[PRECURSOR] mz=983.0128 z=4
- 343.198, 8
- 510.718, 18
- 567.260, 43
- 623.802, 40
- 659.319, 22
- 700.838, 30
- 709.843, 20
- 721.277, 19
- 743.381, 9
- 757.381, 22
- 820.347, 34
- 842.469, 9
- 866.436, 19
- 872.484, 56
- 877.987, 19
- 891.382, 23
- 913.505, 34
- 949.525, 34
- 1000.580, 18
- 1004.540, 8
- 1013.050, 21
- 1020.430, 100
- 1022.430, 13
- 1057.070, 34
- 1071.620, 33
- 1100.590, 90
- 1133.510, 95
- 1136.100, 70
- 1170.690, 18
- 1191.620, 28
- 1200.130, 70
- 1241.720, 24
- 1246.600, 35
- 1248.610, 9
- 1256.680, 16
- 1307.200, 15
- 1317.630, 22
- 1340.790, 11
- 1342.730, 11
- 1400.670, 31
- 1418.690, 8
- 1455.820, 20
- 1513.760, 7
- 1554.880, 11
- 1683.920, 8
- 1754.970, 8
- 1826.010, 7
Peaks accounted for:
872.48	y8
1000.58	y9 +K
1071.62	y10 +A
1170.69	y11 +V
1241.72	y12 +A
1340.79	y13 +V
1455.82	y14 +D
1554.88	y15 +V
1683.92	y16 +E
842.47	y16++
1754.97	y17 +A
877.99	y17++
1826.01	y18 +A
913.51	y18++
1013.05	y20++ +QA
721.28	b6
820.35	b7 +V
891.38	b8 +A
1020.43	b9 +E
510.72	b9++
1133.51	b10 +L
567.26	b10++
1246.60	b11 +L
623.80	b11++
1317.63	b12 +A
659.32	b12++
1418.69	b13 +T
709.84	b13++
1004.54	y20-NH3++
1400.67	b13-H2O
700.84	b13-H2O++
1513.76	b14-H2O
757.38	b14-H2O++
343.20	int(TLQ)
Sequences that fit: {"[-17.0265]-QVHDEEVAELLATLQASSQAAAEVDVAVAKPDLTSALR": "near certain, 99%"}
Modifications: cyclisation to pyroglutamate on the N-terminus; Elemental formula: C169H278N46O61; Calculated monoisotopic mass: 3928.0066 Da; Intensity explained: 68%; Protein's organism: Mus musculus; Order not fixed by the main ion series: Q1-E6, L14-S18, Q19-A20, P31-R38

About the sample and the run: The analysed material came from Mus musculus. Experimental condition: material: brain. The sample was digested using trypsin. The mass spectrometer used for acquisition was Q Exactive.